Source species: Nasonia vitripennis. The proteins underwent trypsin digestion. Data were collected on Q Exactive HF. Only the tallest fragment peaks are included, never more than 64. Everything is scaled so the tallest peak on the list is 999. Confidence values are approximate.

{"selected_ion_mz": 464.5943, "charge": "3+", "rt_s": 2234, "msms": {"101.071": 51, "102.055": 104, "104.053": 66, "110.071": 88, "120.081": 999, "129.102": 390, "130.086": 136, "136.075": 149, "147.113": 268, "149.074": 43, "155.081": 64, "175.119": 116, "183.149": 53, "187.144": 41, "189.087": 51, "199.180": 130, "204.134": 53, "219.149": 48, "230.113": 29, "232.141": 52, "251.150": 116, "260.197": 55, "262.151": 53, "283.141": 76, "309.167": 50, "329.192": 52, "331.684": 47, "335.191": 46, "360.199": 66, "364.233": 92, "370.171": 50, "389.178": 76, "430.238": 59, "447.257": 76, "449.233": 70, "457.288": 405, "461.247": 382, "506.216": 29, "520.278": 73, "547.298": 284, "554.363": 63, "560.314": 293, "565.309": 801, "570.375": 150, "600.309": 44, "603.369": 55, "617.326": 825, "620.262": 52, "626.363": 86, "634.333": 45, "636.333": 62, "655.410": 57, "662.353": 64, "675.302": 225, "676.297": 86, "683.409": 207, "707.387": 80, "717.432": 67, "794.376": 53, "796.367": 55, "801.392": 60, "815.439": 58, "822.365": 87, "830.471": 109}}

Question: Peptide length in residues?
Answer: 13 residues long.

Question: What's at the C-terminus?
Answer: Lysine, i.e. K.

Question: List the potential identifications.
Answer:
#1 LHLSNPLPANSTK (99%)

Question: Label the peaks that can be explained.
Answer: 110.071: immonium H | 129.102: y1-H2O | 130.086: y1-NH3 | 147.113: y1 | 251.150: b2 | 283.141: internal PAN | 309.167: y6 2+ | 331.684: b6 2+ | 335.191: y3 | 364.233: b3 | 370.171: internal PANS | 449.233: y4 | 520.278: y5 | 547.298: b5-H2O | 565.309: b5 | 617.326: y6 | 662.353: b6

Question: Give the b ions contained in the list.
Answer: b2, b3, b5 and b6.

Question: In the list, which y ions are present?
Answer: y1, y3, y4, y5 and y6.

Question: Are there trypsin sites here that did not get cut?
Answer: It has none.

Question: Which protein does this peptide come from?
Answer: Scavenger receptor class B member 1 (A0A7M7G348), residues 490 to 502; the same sequence is also encoded elsewhere (other genes: 1).